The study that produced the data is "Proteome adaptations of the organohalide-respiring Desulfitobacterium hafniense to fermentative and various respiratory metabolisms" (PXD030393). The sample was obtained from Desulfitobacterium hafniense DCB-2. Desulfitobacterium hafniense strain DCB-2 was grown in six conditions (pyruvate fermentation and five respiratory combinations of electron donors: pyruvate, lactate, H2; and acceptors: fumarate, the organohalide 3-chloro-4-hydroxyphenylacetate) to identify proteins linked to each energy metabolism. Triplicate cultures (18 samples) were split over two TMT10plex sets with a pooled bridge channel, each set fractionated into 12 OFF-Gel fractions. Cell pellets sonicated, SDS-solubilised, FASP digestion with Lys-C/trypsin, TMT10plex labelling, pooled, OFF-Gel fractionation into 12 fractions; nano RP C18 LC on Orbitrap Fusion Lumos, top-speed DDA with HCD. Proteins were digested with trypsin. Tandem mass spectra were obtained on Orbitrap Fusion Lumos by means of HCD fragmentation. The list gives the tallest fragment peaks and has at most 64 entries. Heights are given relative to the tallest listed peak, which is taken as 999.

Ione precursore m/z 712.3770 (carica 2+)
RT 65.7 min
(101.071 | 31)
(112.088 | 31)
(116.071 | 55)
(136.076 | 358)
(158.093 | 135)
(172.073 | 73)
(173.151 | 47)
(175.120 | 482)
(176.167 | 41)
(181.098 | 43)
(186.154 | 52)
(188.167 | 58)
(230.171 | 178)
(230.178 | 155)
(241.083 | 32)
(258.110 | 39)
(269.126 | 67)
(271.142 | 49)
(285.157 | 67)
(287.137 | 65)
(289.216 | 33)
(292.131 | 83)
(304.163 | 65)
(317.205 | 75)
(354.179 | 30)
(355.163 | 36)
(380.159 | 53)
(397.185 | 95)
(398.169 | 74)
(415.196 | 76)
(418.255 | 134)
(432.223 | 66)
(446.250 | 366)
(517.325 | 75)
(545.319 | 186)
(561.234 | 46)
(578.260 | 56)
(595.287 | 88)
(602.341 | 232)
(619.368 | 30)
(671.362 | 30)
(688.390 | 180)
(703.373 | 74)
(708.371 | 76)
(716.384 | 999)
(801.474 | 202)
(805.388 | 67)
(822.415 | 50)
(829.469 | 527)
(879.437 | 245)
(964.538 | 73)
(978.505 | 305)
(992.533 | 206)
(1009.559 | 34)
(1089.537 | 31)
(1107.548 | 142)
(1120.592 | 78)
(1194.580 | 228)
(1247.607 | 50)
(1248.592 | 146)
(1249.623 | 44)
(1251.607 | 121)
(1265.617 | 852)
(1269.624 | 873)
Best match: [+229.1629]-SEVGNLYQER
Certainty: confident
Could also be: nothing close
Modified residues: a TMT 6/10/11-plex tag on the N-terminus
Chemical formula: C58[13C]4H99N16[15N]O21
Error: +6.2 ppm
Explained intensity: 66%
Species: Desulfitobacterium hafniense
Measured neutral mass: 1422.739 Da
Stretches of unproven order: none
Peak assignments:
y(1)	175.120
y(2)	304.163
y(3)	432.223
y(4)	595.287
y(5)	708.371
y(6)	822.415
y(7)	879.437
y(8)	978.505
y(9)	1107.548
b(1)	317.205
b(2)	446.250
b(3)	545.319
b(4)	602.341
b(5)	716.384
b(6)	829.469
b(7)	992.533
b(8)	1120.592
b(9)	1249.623
y(1)-NH3	158.093
y(2)-NH3	287.137
y(3)-NH3	415.196
y(4)-NH3	578.260
y(6)-NH3	805.388
y(9)-H2O	1089.537
a(2)	418.255
a(3)	517.325
a(5)	688.390
a(6)	801.474
a(7)	964.538
p-H2O++	703.373
internal GN	172.073
internal QE	258.110
internal VGN	271.142
internal GNL	285.157
internal YQ	292.131
Imm-Q	101.071
Imm-R-NH3	112.088
Imm-Y	136.076
whole tag	230.171